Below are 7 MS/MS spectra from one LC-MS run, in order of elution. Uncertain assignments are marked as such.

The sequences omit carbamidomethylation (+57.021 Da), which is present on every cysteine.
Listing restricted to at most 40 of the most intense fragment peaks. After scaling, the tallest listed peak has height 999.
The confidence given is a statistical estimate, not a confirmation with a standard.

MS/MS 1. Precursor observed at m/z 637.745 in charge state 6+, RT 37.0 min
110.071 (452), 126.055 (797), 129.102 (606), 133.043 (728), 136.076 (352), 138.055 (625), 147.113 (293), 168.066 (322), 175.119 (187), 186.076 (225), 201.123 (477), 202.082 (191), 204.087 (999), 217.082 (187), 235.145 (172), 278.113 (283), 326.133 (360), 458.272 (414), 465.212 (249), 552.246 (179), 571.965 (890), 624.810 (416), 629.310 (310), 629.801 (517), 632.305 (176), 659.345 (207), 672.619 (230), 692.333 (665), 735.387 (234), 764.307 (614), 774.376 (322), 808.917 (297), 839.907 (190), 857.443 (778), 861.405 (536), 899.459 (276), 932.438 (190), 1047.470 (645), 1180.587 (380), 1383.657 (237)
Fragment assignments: no ion series assigned
First choice: no peptide assigned

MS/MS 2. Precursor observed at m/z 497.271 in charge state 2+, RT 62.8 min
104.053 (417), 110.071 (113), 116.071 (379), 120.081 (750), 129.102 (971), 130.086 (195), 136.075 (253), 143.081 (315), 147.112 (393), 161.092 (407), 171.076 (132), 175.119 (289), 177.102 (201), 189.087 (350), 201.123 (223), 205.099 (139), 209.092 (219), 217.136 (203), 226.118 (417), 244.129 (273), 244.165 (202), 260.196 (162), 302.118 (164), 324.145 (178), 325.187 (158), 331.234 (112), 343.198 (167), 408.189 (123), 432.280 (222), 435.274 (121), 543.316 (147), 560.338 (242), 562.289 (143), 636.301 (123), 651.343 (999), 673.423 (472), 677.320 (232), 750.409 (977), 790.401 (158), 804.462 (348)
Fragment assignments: no ion series assigned
First choice: unassigned

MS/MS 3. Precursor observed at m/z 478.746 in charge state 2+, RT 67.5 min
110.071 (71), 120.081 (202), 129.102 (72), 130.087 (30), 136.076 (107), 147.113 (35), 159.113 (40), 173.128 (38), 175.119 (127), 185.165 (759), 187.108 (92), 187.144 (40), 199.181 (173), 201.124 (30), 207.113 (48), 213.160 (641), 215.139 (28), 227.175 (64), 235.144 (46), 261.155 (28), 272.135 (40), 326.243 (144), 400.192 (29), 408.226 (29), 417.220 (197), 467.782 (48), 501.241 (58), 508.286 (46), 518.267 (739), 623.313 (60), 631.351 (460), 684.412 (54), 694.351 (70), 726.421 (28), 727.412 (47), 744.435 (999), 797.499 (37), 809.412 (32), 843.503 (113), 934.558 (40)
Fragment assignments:
  147.113 y1+ +K
  261.155 y2+ +N
  408.226 y3+ +F
  623.313 y5+ +SQ
  809.412 y7+ +SV
  129.102 y1-H2O+
  130.087 y1-NH3+
  518.267 y4-H2O+
  207.113 a2+
  120.081 F immonium
First choice: FSVSQFNK (0.85)
Molecular formula: C44H65N11O13 | Intensity explained: 21% | Residues whose order the peaks leave open: S2-V3, S4-Q5

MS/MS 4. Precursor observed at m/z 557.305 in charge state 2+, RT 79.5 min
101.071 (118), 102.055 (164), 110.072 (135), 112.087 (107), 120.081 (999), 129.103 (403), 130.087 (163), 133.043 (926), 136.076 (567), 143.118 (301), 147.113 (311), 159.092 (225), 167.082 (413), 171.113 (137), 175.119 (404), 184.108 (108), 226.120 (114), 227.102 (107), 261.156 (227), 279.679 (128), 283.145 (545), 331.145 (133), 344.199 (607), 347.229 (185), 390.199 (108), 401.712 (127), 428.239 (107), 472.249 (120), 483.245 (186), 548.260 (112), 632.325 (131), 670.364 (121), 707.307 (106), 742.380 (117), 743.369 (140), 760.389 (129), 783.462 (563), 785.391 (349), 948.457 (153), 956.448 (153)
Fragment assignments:
  147.113 y1+ +K
  347.229 y3+ +SL
  783.462 y7+
  472.249 y8++ +C
  171.113 b2+ +GL
  331.145 b3+ +C
  129.103 y1-H2O+
  130.087 y1-NH3+
  143.118 a2+
  102.055 E immonium
  133.043 C(cam) immonium
First choice: GLCPEPISLK (0.65)

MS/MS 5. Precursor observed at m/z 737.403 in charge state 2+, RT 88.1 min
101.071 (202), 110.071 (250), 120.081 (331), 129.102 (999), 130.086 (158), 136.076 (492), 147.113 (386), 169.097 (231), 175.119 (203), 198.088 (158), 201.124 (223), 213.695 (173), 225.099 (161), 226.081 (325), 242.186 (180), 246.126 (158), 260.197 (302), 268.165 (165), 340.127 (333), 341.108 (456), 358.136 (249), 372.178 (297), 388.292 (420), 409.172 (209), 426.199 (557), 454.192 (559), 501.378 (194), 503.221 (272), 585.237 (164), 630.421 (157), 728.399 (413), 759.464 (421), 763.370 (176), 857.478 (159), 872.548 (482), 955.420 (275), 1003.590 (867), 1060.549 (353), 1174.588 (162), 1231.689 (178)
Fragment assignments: no ion series assigned
First choice: no confident match

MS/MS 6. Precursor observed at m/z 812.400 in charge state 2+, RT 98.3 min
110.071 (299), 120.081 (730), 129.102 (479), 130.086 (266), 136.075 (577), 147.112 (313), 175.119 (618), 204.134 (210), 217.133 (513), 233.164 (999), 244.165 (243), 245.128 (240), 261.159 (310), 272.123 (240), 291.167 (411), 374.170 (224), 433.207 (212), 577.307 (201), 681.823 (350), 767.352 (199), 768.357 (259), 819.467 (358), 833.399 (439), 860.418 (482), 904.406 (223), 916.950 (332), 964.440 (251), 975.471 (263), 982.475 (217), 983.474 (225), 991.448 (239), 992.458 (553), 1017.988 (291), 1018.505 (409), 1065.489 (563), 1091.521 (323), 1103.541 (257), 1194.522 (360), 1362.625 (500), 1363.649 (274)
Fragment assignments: no ion series assigned
First choice: no reliable match

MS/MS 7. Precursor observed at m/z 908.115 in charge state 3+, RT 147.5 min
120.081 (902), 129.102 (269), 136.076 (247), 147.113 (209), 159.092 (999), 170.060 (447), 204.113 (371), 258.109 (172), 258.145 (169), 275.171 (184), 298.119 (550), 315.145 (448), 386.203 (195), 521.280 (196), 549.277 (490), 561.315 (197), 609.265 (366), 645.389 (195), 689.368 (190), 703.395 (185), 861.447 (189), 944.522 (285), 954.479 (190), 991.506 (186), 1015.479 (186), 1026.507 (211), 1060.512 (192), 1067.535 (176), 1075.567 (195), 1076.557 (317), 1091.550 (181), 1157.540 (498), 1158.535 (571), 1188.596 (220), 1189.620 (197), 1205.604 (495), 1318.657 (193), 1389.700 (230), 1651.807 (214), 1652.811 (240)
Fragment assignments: no ion series assigned
First choice: none found

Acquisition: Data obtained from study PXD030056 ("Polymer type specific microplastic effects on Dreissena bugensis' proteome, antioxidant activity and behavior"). Taxonomy: Dreissena rostriformis bugensis. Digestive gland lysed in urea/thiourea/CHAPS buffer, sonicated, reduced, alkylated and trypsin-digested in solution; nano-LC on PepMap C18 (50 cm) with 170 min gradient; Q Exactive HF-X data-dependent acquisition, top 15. The enzyme used for digestion was trypsin. The data come from Q Exactive HF-X.